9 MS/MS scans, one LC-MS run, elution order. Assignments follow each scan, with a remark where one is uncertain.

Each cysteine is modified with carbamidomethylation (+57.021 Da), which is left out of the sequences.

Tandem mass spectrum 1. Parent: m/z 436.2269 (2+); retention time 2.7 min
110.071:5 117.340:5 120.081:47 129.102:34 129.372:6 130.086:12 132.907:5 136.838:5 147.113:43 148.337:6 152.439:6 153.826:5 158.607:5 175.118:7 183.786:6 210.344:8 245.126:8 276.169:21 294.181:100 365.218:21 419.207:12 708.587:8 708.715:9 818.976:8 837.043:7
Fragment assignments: -
Interpretation: unassigned

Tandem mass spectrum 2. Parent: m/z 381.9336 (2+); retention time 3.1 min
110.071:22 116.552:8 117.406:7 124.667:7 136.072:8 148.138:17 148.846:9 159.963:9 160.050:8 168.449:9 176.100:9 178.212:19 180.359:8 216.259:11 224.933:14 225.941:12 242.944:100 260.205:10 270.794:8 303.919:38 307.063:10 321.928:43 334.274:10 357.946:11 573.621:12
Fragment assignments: -
Interpretation: unassigned

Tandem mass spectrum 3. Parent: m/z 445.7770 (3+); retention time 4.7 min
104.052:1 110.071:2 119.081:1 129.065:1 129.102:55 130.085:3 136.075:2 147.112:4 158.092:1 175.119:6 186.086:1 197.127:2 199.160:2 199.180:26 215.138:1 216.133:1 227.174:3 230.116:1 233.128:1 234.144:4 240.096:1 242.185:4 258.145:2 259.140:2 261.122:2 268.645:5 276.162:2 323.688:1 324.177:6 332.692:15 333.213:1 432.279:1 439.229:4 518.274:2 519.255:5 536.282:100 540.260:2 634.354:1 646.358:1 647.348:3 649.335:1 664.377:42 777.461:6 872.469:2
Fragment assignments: -
Interpretation: none found

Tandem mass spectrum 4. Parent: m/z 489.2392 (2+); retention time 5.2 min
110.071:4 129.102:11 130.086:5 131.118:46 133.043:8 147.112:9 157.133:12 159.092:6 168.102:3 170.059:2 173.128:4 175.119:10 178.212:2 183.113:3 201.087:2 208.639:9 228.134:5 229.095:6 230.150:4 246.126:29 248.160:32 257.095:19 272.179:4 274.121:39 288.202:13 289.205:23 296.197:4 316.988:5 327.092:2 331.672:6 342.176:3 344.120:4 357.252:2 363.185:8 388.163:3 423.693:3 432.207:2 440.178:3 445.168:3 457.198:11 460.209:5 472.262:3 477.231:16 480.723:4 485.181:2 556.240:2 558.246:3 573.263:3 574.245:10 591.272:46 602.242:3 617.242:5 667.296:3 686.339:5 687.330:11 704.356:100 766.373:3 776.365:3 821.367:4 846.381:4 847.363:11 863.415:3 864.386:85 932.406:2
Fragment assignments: 147.112 is y1 | 248.160 is y2 | 363.185 is y3 | 477.231 is y4 | 591.272 is y5 | 704.356 is y6 | 864.386 is y7 | 274.121 is b2 | 129.102 is y1-H2O | 130.086 is y1-NH3 | 230.150 is y2-H2O | 573.263 is y5-H2O | 574.245 is y5-NH3 | 686.339 is y6-H2O | 687.330 is y6-NH3 | 846.381 is y7-H2O | 847.363 is y7-NH3 | 423.693 is y7-H2O²⁺ | 246.126 is a2 | 480.723 is parent-NH3²⁺ | 228.134 is internal-LN | 342.176 is internal-LNN | 344.120 is internal-NND | 388.163 is internal-CLN | 445.168 is internal-NNDT | 133.043 is immonium C(cam)
Interpretation: LCLNNDTK
Certainty: very high
Other possibilities: nothing close
PTMs: only the fixed ones
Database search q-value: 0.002

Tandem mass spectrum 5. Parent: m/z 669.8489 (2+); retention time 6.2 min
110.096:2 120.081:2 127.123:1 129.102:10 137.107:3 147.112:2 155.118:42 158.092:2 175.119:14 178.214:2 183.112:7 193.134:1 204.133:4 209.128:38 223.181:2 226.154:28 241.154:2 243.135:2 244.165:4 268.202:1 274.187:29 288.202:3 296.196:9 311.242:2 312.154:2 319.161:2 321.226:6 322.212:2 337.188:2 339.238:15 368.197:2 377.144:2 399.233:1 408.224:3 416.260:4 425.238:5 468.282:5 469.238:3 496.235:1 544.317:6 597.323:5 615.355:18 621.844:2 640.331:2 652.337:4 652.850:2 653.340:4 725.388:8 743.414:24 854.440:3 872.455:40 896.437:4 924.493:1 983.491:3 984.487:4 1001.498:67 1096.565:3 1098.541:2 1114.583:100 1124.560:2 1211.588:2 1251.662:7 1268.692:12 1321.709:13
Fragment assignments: 147.112 is y1 | 204.133 is y2 | 319.161 is y3 | 896.437 is y8 | 129.102 is y1-H2O
Interpretation: KSNISVYEVDGK
Certainty: very low
Other possibilities: nothing close

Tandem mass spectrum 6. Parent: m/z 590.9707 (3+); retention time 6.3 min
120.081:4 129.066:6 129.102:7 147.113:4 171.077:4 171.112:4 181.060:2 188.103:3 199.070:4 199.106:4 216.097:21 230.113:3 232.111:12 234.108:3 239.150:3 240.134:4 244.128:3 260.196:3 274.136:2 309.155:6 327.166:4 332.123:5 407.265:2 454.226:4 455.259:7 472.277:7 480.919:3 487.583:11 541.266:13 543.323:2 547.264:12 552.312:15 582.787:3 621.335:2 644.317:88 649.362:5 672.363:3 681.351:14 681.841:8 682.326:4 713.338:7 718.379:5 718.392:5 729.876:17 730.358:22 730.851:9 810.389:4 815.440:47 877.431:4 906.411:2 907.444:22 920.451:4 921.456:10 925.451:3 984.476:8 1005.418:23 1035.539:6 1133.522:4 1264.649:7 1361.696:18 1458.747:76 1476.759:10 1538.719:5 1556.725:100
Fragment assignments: -
Interpretation: no peptide assigned

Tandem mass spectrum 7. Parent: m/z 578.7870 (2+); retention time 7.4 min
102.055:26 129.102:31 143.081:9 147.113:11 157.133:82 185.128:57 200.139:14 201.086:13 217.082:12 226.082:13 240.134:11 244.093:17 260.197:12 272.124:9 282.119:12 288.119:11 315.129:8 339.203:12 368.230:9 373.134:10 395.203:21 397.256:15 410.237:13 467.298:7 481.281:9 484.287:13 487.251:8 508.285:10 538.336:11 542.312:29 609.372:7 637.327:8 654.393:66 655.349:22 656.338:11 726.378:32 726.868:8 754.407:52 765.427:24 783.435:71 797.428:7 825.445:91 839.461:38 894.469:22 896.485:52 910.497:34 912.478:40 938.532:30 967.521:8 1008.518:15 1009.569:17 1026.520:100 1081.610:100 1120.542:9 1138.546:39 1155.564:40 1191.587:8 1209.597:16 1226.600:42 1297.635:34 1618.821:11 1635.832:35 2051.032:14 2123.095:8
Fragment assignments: -
Interpretation: unknown

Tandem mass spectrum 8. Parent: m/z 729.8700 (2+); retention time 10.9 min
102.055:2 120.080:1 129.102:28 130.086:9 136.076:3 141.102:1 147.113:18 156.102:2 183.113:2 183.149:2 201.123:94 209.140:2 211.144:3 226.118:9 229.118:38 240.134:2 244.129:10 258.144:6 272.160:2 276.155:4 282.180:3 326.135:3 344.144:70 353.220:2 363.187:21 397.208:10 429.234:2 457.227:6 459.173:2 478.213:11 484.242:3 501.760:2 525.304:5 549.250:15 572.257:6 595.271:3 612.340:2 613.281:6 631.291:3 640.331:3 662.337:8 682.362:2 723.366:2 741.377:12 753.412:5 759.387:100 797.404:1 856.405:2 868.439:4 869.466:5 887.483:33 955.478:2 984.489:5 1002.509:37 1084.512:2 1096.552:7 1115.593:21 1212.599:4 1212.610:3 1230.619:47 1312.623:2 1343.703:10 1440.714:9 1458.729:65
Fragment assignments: -
Interpretation: no confident match

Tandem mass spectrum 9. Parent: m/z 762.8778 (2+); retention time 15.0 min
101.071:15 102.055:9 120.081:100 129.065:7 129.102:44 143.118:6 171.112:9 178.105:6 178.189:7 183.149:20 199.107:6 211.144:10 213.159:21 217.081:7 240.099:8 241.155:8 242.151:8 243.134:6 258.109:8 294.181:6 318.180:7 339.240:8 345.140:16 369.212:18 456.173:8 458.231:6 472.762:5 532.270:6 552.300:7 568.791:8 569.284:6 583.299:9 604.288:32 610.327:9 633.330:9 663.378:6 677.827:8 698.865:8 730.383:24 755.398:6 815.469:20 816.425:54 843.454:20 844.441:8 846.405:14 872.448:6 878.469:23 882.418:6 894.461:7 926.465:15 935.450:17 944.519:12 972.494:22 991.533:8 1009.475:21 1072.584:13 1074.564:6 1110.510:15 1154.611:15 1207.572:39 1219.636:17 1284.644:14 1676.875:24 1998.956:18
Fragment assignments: 552.300 is y4 | 846.405 is y6 | 1009.475 is y7 | 1110.510 is y8 | 1207.572 is y9 | 604.288 is y9²⁺ | 677.827 is y10²⁺ | 171.112 is b2 | 318.180 is b3 | 129.102 is y1-H2O | 143.118 is a2 | 102.055 is immonium E | 120.081 is immonium F
Interpretation: GLFPTYYMYLEK
Certainty: high
Other possibilities: nothing close
PTMs: none
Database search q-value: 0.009

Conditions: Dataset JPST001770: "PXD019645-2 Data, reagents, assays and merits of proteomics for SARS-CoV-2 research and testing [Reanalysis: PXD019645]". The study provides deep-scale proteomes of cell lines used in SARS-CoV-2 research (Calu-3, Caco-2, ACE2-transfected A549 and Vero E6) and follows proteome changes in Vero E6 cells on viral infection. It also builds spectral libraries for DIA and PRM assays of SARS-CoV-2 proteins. The protease used was trypsin. The instrument in this experiment was Orbitrap Fusion Lumos.